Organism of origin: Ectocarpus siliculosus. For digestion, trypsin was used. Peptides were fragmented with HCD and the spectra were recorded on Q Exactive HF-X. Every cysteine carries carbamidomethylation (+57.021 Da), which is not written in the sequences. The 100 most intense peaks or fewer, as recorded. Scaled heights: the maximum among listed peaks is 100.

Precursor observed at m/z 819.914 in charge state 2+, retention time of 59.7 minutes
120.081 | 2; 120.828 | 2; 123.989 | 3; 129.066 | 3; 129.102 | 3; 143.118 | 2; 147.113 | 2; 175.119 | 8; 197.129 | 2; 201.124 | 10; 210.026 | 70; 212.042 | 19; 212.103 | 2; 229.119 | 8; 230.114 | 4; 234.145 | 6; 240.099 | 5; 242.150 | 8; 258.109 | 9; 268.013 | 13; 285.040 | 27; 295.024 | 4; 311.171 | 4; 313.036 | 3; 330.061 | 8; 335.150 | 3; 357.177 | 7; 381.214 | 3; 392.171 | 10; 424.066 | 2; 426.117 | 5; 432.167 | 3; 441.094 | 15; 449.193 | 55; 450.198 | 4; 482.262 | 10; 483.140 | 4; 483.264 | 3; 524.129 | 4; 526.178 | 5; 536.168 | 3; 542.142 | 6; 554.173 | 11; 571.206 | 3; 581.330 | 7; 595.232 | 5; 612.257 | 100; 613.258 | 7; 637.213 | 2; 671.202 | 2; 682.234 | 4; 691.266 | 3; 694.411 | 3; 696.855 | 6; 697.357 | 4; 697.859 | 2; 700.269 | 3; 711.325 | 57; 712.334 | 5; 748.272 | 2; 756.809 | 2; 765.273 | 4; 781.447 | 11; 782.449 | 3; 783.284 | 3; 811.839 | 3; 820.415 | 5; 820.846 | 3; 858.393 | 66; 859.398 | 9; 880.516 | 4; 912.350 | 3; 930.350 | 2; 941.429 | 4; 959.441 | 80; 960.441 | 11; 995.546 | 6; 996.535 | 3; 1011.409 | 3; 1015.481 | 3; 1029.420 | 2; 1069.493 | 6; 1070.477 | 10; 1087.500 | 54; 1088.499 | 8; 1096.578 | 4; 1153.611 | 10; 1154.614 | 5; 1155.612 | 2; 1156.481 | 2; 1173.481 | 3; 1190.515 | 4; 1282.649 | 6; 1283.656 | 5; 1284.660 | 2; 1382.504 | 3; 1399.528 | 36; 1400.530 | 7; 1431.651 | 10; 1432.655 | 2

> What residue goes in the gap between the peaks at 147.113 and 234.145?
The gap equals 87.032 and corresponds to serine (S), which has a residue mass of 87.032.

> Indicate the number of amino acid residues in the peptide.
Length: 15 residues.

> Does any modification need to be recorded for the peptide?
No, none.

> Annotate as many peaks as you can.
y1 +K = 147.113, y2 +S = 234.145, y3 +F = 381.214, y4 +T = 482.262, y5 +V = 581.330, y6 +I = 694.411, y7 +S = 781.447, y8 +V = 880.516, y9 +D = 995.546, y11 +GT = 1153.611, y12 +E = 1282.649, b2 +VE = 229.119, b3 +Q = 357.177, b8 = 858.393, y1-H2O = 129.102, y13-H2O 2+ = 696.855, a2 = 201.124, Imm-F = 120.081, y4 isotope = 483.264, y13-H2O 2+ isotope = 697.357, y13-H2O 2+ 2nd isotope = 697.859, y7 isotope = 782.449, b8 isotope = 859.398, y11 isotope = 1154.614, y11 2nd isotope = 1155.612, y12 isotope = 1283.656, y12 2nd isotope = 1284.660

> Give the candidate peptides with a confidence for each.
VEQEGTDVSIVTFSK (near certain)

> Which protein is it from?
Pyruvate dehydrogenase E1 component subunit beta (PDH, D8LIJ4), residues 232 to 246.

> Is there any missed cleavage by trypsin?
The peptide contains none.